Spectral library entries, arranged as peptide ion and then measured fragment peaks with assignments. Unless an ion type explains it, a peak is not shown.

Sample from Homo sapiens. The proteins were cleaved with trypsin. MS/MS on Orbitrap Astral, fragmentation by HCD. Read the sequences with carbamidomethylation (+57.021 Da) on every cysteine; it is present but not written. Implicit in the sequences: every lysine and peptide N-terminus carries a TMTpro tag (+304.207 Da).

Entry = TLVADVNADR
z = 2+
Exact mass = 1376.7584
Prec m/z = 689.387
m/z | RA | Annotation
:-: | :-: | :-:
112.086 | 5 | immonium R-NH3
158.092 | 9 | y1-NH3
175.119 | 70 | y1
273.119 | 6 | y2-NH3
290.147 | 4 | y2
344.156 | 4 | y3-NH3
361.185 | 6 | y3
378.266 | 6 | a1
400.181 | 4 | internal ADVN
406.263 | 14 | b1
458.198 | 9 | y4-NH3
519.345 | 17 | b2
574.294 | 100 | y5
590.425 | 6 | a3
618.414 | 19 | b3
680.381 | 8 | p-H2O^2
760.357 | 6 | y7
804.476 | 30 | b5
972.508 | 12 | y9
$$$$
Confidence in the match: 99%